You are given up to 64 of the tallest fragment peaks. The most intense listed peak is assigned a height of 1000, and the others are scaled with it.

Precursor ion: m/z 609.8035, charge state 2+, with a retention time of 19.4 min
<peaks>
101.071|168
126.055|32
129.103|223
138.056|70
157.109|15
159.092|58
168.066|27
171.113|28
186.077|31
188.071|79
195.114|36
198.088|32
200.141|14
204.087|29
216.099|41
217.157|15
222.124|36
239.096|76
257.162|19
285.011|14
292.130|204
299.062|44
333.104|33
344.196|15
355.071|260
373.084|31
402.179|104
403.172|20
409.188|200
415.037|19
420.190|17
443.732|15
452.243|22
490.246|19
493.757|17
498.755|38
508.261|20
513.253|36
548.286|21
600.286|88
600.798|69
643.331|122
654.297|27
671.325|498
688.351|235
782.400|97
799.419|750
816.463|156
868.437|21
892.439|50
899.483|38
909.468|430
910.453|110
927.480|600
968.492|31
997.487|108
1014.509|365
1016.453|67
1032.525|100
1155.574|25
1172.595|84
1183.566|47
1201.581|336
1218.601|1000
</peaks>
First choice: RQNNSAKQSW, confident
Formula: C50H79N19O17
Theoretical neutral mass: 1217.5901 Da
Bonds covered: 6 of 9
Neutral mass: 1217.592 Da
Residues whose order the peaks leave open: R1-N4
Explained peaks: 101.071 is imm. Q, 159.092 is imm. W, 198.088 is internal QS-H2O, 200.141 is internal AK, 216.099 is internal QS, 257.162 is internal KQ, 292.130 is y2, 344.196 is internal KQS, 402.179 is y3-H2O, 420.190 is y3, 498.755 is b9-H2O(2+), 513.253 is b4, 548.286 is y4, 600.286 is b5, 600.798 is prec-H2O(2+), 643.331 is a6, 654.297 is b6-NH3, 671.325 is b6, 688.351 is y6-H2O, 782.400 is b7-NH3, 799.419 is b7, 899.483 is a8, 909.468 is b8-H2O, 910.453 is b8-NH3, 927.480 is b8, 997.487 is b9-NH3, 1014.509 is b9, 1218.601 is prec

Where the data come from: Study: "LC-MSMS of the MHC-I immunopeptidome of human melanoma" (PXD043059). Source species: Homo sapiens. The sample: extract: MHC class I immunoprecipitated peptides. No enzymatic digestion preceded the measurement of these peptides. Instrument: orbitrap.